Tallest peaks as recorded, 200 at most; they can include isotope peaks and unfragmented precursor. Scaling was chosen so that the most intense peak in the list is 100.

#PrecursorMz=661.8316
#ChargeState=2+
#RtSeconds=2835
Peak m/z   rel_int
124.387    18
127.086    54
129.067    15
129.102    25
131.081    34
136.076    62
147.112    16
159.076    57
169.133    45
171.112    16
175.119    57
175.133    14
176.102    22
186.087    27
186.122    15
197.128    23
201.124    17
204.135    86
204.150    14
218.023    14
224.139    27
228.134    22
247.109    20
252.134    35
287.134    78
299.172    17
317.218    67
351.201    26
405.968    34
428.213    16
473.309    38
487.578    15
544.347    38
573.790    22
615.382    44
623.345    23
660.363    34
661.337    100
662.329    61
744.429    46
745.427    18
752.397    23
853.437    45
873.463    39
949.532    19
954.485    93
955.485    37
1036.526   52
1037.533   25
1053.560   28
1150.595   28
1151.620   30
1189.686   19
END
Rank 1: TGQYEEAAGVLGK, probability 99%
PTMs: none; Elemental formula: C57H91N15O21; Mass error: -2.1 ppm; Intensity explained: 46%; Bonds covered: 10 of 12; Species: Salpingoeca rosetta; Residues the ladder does not order: T1-G2, G9-V10
Explained peaks: 147.112 [y1+] | 204.135 [y2+] | 317.218 [y3+] | 473.309 [y5+] | 544.347 [y6+] | 615.382 [y7+] | 744.429 [y8+] | 873.463 [y9+] | 1036.526 [y10+] | 159.076 [b2+] | 287.134 [b3+] | 129.102 [y1-H2O+] | 186.122 [y2-H2O+] | 573.790 [y11-H2O++] | 131.081 [a2+] | 129.067 [int AG] | 171.112 [int LG] | 186.087 [int GQ] | 228.134 [int AGV] | 299.172 [int AAGV] | 136.076 [immonium Y] | 745.427 [y8+ isotope] | 1037.533 [y10+ isotope]

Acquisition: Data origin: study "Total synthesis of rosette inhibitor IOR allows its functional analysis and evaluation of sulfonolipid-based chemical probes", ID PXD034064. The proteins had been digested by trypsin.